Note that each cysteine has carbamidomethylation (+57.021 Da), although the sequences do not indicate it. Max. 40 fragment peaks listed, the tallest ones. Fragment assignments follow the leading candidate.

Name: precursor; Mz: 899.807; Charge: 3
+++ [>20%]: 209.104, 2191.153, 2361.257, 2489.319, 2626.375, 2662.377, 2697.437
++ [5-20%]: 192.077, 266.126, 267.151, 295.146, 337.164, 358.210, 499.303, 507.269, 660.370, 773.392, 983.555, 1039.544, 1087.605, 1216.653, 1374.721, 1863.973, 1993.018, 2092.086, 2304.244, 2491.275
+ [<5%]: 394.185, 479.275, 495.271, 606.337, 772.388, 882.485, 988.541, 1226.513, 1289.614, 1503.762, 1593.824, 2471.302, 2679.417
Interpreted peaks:
y6	660.37
y15	1593.82
y18 +GGR	1863.97
y19 +E	1993.02
y20 +V	2092.09
y21 +V	2191.15
y22 +I	2304.24
y23 +G	2361.26
y24++ +A	1216.65
y25 +G	2489.32
y26 +H	2626.38
b2 +AH	209.10
b3 +G	266.13
b4 +A	337.16
b5 +G	394.19
b6 +I	507.27
b7 +V	606.34
y25-H2O	2471.30
a6	479.28
Sequence: AHGAGIVVEGGRPVGVVTEHDLTGVDR
ID confidence: 90%
Also possible: -
Intensity explained: 64% | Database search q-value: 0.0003 | Species: Streptomyces rimosus

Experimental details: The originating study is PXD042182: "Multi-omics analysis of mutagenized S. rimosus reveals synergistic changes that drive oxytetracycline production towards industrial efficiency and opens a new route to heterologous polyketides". The sample was sourced from Streptomyces rimosus subsp. rimosus. Recorded for this sample: material: cells. Digestion was done with trypsin. Instrument used: Q Exactive HF. The peak lists were processed by MaxQuant, which moves fragments of known charge to their 1+ m/z.